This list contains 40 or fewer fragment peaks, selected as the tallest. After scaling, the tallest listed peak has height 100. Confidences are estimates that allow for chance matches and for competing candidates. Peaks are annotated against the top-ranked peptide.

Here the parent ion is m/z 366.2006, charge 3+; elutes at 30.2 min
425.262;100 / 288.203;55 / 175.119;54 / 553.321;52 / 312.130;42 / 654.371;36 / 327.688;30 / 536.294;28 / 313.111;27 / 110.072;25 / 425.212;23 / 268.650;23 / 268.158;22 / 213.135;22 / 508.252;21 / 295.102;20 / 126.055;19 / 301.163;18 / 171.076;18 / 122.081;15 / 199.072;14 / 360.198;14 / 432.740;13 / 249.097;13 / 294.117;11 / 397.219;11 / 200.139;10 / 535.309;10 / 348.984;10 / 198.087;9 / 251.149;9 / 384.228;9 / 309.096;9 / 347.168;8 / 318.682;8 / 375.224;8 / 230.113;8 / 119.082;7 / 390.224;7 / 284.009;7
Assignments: 110.072: immonium H, 175.119: y1, 198.087: b2-H2O, 199.072: b2-NH3, 213.135: y3++, 230.113: internal TQ, 251.149: internal HL, 268.650: y4-NH3++, 288.203: y2, 312.130: b3-H2O, 313.111: b3-NH3, 318.682: y5-H2O++, 327.688: y5++, 360.198: parent-H2O+++, 375.224: y6-H2O++, 384.228: y6++, 425.212: b4-H2O, 425.262: y3, 432.740: y7-NH3++, 535.309: y4-H2O, 536.294: y4-NH3, 553.321: y4, 654.371: y5
Rank 1: QSNLTQHLR (confident)
PTMs: none
Theoretical neutral mass: 1095.5785 Da
Explained intensity: 73%
Bond coverage: 6 of 8
From protein: Zinc finger protein 501 (ZNF501, Q96CX3)
Protein positions: 62-70
Measured neutral mass: 1095.580 Da
Order not shown by the fragments: Q1-N3

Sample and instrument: Sample organism: Homo sapiens. Protease for the digest: trypsin. Frag. method: HCD.